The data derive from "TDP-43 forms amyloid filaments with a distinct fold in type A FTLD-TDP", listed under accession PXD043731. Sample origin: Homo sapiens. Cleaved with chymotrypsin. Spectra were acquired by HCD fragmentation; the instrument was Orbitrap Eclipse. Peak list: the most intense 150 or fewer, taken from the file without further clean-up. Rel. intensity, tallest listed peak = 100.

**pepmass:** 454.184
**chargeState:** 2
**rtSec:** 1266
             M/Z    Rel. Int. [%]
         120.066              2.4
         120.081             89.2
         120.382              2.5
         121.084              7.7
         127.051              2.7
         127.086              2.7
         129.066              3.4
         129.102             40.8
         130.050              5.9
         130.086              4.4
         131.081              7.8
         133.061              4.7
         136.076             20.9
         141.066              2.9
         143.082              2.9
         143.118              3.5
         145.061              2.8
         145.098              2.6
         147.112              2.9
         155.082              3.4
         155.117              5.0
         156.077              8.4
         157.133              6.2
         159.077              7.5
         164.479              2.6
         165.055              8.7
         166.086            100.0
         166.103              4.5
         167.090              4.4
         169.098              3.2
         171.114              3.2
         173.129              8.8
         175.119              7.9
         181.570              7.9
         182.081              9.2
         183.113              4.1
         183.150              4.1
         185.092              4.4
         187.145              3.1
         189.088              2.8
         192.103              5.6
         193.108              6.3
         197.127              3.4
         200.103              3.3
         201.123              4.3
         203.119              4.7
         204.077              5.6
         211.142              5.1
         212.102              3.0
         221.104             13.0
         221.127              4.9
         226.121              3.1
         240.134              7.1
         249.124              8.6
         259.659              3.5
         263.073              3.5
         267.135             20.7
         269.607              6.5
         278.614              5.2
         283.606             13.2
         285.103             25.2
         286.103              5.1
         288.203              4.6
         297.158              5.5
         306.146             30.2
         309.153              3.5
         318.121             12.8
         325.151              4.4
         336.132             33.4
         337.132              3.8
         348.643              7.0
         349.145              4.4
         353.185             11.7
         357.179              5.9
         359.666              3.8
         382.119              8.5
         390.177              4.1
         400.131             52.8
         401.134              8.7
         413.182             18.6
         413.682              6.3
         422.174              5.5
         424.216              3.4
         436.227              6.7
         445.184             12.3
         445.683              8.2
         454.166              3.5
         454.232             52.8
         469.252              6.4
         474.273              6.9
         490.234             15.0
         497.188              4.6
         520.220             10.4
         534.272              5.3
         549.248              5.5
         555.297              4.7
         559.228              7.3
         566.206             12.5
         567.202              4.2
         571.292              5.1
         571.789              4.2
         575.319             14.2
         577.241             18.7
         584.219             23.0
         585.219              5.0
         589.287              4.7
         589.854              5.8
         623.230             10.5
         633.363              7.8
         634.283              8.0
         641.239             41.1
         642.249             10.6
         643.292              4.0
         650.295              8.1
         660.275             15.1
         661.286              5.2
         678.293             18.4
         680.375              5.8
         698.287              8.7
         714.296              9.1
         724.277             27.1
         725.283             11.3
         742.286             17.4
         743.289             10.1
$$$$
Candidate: HM(ox)DPSGTF [secure, 98%]
Modifications: oxidation on M2; Molecular formula: C38H54N10O14S; Theoretical neutral mass: 906.3542 Da; Matched intensity: 55%; Bond coverage: 6 of 7; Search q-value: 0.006; From protein: Proteasome subunit alpha type-5 (PSMA5, P28066); Position in protein: 155-162; Species: Homo sapiens; Residues whose order the peaks leave open: H1-M2
Ion assignments:
166.09 → y1+
120.08 → immonium F
400.13 → b3+
641.24 → b6+
336.13 → b3-CH4SO+
306.15 → y3-H2O+
724.28 → b7-H2O+
285.10 → b2+
584.22 → b5+
267.14 → y2+
577.24 → b6-CH4SO+
678.29 → b7-CH4SO+
742.29 → b7+
490.23 → y5-H2O+
283.61 → b5-H2O++
221.10 → b2-CH4SO+
566.21 → b5-H2O+
445.18 → precursor-H2O++
725.28 → b7-H2O+ iso1
623.23 → b6-H2O+
520.22 → b5-CH4SO+
743.29 → b7+ iso1
714.30 → a7+
401.13 → b3+ iso1
249.12 → y2-H2O+
382.12 → b3-H2O+
445.68 → precursor-H2O++ iso1
131.08 → GT-CO internal
121.08 → immonium F iso1
159.08 → GT internal
286.10 → b2+ iso1
585.22 → b5+ iso1
497.19 → b4+
185.09 → PS internal
167.09 → y1+ iso1
337.13 → b3-CH4SO+ iso1
263.07 → M(ox)D internal
141.07 → GT-H2O internal
145.06 → SG internal
127.05 → SG-H2O internal